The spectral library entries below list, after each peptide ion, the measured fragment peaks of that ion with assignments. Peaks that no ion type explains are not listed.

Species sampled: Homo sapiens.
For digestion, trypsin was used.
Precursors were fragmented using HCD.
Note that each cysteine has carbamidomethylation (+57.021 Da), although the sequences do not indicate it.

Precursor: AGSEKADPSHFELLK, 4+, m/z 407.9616
[485.772, 100] = y8^2 / [129.102, 90] = y1-H2O / [110.072, 89] = Imm-H / [519.935, 63] = y14^3 /
[147.113, 63] = y1 / [130.087, 46] = y1-NH3 / [393.729, 42] = y6^2 / [120.081, 36] = Imm-F /
[649.394, 35] = y5 / [129.066, 26] = b2 / [217.082, 26] = internal-SE / [260.197, 24] = y2 /
[500.930, 21] = y13^3 / [101.071, 19] = a2 / [642.852, 17] = y11^2 / [786.452, 16] = y6 /
[711.347, 14] = internal-PSHFEL / [189.087, 13] = internal-SE-CO
Confidence: confident, 99%

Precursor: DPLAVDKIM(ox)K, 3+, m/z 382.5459
[410.733, 100] = y7^2 / [185.092, 63] = a2 / [650.354, 61] = y5 / [467.275, 51] = y8^2 /
[344.205, 44] = y9^3 / [375.215, 40] = y6^2 / [407.231, 32] = y3 / [820.462, 28] = y7 /
[749.423, 27] = y6 / [185.128, 27] = internal-LA / [294.147, 26] = y2 / [183.149, 25] = internal-PL-CO /
[213.087, 25] = b2 / [586.354, 24] = y5-CH4SO / [535.326, 19] = y4 / [211.144, 18] = internal-PL /
[325.682, 17] = y5^2 / [685.429, 17] = y6-CH4SO / [756.461, 11] = y7-CH4SO / [326.175, 10] = b3 /
[378.736, 8] = y7-CH4SO^2 / [230.151, 7] = y2-CH4SO
Confidence: confident, 99%

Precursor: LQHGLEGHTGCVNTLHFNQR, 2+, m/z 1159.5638
[1038.995, 100] = y18^2 / [701.350, 52] = y5 / [1446.690, 51] = y12 / [1640.774, 50] = y14 /
[1345.647, 49] = y11 / [175.120, 46] = y1 / [1150.570, 41] = prec-H2O^2 / [970.463, 41] = y17^2 /
[564.289, 39] = y4 / [1030.493, 38] = y18-H2O^2 iso1 / [110.072, 34] = Imm-H / [379.210, 30] = b3 /
[1769.828, 29] = y15 / [678.359, 28] = b6 / [1029.990, 23] = y18-H2O^2 / [1583.758, 23] = y13 /
[1029.522, 23] = y8 / [1939.944, 22] = y17 / [436.229, 21] = b4 / [417.220, 21] = y3 /
[549.315, 21] = b5 / [437.216, 20] = internal-HGLE / [195.089, 19] = internal-HG / [872.443, 18] = b8 /
[1094.526, 17] = y19-NH3^2 / [844.449, 17] = a8 / [1128.593, 16] = y9 / [915.481, 16] = y7 /
[1288.620, 14] = y10 / [814.437, 14] = y6 / [735.382, 13] = b7
Confidence: confident, 99%

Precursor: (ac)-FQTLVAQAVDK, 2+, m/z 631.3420
[944.538, 100] = y9 / [162.091, 62] = a1 / [730.405, 50] = y7 / [318.144, 38] = b2 /
[843.492, 33] = y8 / [147.113, 28] = y1 / [129.102, 27] = y1-H2O / [120.081, 27] = Imm-F /
[432.245, 23] = y4 / [300.134, 19] = b2-H2O / [401.181, 18] = b3-H2O / [262.140, 17] = y2 /
[560.309, 10] = y5 / [419.191, 10] = b3 / [130.087, 9] = y1-NH3 / [613.328, 8] = b5-H2O /
[272.139, 7] = y5-NH3^2
Confidence: confident, 99%